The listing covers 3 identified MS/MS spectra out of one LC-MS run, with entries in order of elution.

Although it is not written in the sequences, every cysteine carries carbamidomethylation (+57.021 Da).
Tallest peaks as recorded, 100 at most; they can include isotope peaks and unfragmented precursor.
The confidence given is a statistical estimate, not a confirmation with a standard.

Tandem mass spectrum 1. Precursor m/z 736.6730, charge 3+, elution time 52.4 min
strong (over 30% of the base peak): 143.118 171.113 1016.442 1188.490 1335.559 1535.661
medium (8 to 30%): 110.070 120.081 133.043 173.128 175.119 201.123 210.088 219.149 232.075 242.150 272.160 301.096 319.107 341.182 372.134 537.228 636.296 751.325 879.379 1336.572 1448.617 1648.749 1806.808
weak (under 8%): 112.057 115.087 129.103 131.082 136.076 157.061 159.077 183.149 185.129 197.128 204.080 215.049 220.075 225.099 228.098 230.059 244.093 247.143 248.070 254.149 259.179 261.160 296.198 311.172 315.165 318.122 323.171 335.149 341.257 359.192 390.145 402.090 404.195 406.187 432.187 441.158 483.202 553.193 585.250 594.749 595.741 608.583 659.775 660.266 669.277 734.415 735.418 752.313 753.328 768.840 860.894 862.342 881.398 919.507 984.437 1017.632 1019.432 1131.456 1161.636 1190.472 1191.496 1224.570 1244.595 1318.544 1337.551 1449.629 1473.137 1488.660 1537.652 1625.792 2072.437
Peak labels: y1 +R at 175.119, y2 +C at 335.149, y3 +A at 406.187, y4 +M at 537.228, y5 +V at 636.296, y6 +D at 751.325, y7 +Q at 879.379, y8 +H at 1016.442, y9 +D at 1131.456, y10 +G at 1188.490, y10++ at 594.749, y11 +F at 1335.559, y13 +SI at 1535.661, y14 +L at 1648.749, y16 +SA at 1806.808, b2 +AV at 171.113, b3 +A at 242.150, y2-NH3 at 318.122, y7-NH3 at 862.342, y11-NH3 at 1318.544, y11-NH3++ at 659.775, a2 at 143.118, int. SA-CO at 131.082, int. SA at 159.077, int. LS-CO at 173.128, int. AL at 185.129, int. LS at 201.123, int. AC-CO at 204.080, int. CS-CO at 220.075, int. CS-H2O at 230.059, int. AC at 232.075, int. QD at 244.093, int. CS at 248.070, int. SAL-H2O at 254.149, int. IF at 261.160, int. SAL at 272.160, int. ACS-H2O at 301.096, int. ACS at 319.107, int. SALS at 359.192, int. ACSA at 390.145, Imm-H at 110.070, Imm-F at 120.081, Imm-C(cam) at 133.043, y11 M+1 at 1336.572
Top hit: AVACSALSIFGDHQDVMACR (secure)
Bonds covered: 16 of 19
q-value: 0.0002

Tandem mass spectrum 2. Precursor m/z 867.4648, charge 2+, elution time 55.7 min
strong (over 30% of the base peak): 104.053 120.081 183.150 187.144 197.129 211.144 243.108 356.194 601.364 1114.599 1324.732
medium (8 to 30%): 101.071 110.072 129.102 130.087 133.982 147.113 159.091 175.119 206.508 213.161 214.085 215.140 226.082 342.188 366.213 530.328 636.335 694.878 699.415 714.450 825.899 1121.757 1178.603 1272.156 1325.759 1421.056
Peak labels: y1 +K at 147.113, y5 at 530.328, y6 +A at 601.364, y7 +I at 714.450, y11 at 1178.603, y13++ +PL at 694.878, b2 +IT at 215.140, y1-H2O at 129.102, y1-NH3 at 130.087, b2-H2O at 197.129, a2 at 187.144, int. AGN at 243.108, int. IAGN at 356.194, Imm-M at 104.053
Top hit: ITMPLSETM(+15.99)IAGNLVK (probable)
Bonds covered: 7 of 15
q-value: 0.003

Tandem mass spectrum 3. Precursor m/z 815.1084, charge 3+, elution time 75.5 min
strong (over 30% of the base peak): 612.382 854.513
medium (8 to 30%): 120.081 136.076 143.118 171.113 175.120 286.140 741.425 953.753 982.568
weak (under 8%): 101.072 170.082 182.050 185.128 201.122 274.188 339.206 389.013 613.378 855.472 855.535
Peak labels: y1 +R at 175.120, y2 +V at 274.188, y5 +PIQ at 612.382, y6 +E at 741.425, y7 +L at 854.513, y8 +Q at 982.568, b2 +GL at 171.113, b3 +D at 286.140, a2 at 143.118, int. IA at 185.128, int. IS at 201.122, Imm-Q at 101.072, Imm-Y at 136.076
Top hit: GLDYISGTVIAEELQLEPIQVR (probable)
Bonds covered: 8 of 21
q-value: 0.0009

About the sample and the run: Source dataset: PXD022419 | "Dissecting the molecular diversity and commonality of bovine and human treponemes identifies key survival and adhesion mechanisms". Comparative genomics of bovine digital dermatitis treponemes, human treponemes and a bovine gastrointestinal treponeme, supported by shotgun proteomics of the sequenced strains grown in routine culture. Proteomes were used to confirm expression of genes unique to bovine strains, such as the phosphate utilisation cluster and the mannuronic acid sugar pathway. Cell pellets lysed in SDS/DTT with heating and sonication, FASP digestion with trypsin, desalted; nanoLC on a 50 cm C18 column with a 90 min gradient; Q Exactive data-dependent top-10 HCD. Proteins were proteolysed with trypsin. Recorded on Q Exactive.